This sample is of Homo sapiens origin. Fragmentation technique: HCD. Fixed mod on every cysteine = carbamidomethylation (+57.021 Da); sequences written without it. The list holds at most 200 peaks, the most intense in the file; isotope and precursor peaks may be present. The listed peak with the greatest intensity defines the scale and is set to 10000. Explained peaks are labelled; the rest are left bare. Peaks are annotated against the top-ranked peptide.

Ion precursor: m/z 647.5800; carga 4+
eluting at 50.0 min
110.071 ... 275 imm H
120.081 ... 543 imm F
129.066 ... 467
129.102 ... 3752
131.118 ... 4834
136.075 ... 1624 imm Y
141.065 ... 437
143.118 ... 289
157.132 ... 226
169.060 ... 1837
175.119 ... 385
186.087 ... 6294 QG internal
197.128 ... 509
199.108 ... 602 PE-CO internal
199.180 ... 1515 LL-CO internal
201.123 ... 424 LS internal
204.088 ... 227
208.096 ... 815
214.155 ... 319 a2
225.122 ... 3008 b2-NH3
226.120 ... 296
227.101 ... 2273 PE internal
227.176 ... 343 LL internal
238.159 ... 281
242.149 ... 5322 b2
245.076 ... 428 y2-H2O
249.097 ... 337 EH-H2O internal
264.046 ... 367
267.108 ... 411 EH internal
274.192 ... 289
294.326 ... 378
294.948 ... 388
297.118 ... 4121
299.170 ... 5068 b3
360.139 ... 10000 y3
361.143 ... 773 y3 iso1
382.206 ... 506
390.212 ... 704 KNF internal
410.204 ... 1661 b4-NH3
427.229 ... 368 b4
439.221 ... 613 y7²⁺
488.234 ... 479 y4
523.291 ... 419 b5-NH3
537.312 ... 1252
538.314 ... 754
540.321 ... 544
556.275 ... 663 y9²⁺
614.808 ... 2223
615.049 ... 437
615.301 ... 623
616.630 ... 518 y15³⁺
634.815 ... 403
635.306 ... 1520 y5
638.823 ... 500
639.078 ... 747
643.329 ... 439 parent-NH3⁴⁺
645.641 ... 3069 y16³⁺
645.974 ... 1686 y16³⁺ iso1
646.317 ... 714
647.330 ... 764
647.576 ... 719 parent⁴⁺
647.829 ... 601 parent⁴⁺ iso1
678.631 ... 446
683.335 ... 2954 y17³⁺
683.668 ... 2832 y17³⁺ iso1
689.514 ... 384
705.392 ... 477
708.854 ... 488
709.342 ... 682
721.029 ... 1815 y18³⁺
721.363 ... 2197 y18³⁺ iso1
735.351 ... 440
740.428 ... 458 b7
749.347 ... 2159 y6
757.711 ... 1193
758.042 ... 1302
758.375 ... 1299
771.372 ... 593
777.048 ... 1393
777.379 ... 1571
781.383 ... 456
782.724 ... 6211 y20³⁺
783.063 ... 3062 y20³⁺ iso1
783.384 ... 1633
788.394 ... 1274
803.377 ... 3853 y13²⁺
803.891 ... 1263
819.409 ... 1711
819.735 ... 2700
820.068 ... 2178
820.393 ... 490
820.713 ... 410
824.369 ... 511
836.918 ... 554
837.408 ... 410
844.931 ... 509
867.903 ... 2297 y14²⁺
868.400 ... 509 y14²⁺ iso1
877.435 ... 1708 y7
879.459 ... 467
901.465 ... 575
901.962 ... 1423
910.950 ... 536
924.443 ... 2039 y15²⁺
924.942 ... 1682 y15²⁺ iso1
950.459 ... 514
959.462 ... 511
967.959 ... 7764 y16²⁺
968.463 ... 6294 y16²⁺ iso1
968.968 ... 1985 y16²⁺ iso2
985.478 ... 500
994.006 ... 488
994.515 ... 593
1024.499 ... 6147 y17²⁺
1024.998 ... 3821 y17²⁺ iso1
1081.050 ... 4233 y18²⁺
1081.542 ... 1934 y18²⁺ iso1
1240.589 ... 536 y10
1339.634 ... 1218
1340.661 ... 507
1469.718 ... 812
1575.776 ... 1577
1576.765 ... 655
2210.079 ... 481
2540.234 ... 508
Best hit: LQGQLLSIEHEVEAYKNFKPED
Est. probability: 0.99
Formula: C116H179N29O38
Precursor error: -2.2 ppm
Cleavages seen: 15 of 21
Order not fixed by the main ion series: L1-Q2, H10-V12, A14-Y15, P20-D22